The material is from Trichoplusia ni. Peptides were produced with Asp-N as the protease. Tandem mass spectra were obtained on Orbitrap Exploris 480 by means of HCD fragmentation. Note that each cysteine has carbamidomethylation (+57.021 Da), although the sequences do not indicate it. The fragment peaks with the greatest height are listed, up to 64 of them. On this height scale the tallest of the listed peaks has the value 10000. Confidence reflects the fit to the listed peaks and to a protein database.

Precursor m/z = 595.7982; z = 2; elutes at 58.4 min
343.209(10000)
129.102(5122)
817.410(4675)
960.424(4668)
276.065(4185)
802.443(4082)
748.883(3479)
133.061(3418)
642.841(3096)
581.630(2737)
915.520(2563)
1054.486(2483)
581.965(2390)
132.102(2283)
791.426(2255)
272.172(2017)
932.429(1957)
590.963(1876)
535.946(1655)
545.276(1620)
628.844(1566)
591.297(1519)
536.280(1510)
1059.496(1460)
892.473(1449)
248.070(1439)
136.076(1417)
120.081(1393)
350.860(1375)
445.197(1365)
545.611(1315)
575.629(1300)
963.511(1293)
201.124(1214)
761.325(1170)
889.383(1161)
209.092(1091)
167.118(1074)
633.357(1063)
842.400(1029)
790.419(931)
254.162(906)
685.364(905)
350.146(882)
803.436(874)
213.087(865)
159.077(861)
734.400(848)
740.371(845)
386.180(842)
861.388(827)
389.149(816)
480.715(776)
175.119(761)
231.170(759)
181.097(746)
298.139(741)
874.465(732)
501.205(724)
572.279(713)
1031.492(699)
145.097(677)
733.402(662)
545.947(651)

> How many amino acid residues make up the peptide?
The peptide is 10 residues long.

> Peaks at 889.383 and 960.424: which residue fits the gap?
Observed 71.041, residue mass 71.037, matched to alanine (A).

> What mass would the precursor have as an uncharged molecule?
1189.582 Da, obtained as 2 × (m/z − 1.00728).

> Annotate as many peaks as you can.
y1 +L at 132.10, y2 +V at 231.17, y7 at 802.44, y8 +L at 915.52, b2 +DC at 276.07, b3 +L at 389.15, b6 +TDR at 761.33, b7 +Q at 889.38, b7^2 at 445.20, b8 +A at 960.42, b8^2 at 480.72, b9 +V at 1059.50, a2 at 248.07, a7 at 861.39, a8 at 932.43, a9 at 1031.49

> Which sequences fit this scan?
1) DCLTDRQAVL: 0.99

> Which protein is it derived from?
SPARC-related modular calcium-binding protein 1 isoform X1 (LOC113493992, A0A7E5VHS4), residues 352 to 361.

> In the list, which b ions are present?
b2, b3, b6, b7, b8 and b9.